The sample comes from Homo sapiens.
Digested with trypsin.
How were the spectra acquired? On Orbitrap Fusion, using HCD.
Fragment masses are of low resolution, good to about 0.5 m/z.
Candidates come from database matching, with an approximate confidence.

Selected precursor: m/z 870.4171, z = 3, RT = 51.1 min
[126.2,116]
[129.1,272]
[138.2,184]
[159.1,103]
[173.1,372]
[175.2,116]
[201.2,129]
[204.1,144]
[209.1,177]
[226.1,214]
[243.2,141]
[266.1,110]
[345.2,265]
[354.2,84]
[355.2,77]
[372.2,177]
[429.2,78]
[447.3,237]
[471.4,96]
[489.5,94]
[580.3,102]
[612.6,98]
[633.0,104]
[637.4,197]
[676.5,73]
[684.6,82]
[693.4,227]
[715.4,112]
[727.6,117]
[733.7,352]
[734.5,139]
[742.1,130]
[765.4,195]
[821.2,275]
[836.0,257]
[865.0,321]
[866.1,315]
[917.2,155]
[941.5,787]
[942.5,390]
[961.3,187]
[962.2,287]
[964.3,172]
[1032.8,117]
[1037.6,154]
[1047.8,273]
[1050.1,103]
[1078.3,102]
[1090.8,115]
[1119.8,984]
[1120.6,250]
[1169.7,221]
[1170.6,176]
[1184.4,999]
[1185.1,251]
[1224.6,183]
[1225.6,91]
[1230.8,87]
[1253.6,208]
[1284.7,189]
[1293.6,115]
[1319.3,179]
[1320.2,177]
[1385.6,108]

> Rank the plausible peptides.
NKEGSGDGGRAELNPWPEYIYTR, 99%

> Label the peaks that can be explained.
y1 = 175.2, y5 = 715.4, y7 = 941.5, y7++ = 471.4, y9 = 1224.6, y16++ = 961.3, y18++ = 1047.8, y20++ = 1119.8, y21++ = 1184.4, b2 = 243.2, b3 = 372.2, b4 = 429.2, b14 = 1385.6, b14++ = 693.4, b15++ = 742.1, b2-NH3 = 226.1, b3-H2O = 354.2, b13-H2O = 1253.6, imm W = 159.1, y7 isotope = 942.5, y9 isotope = 1225.6

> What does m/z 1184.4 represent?
m/z 1184.4 = y21++; the last 21 residues (EGSGDGGRAELNPWPEYIYTR), charge 2+.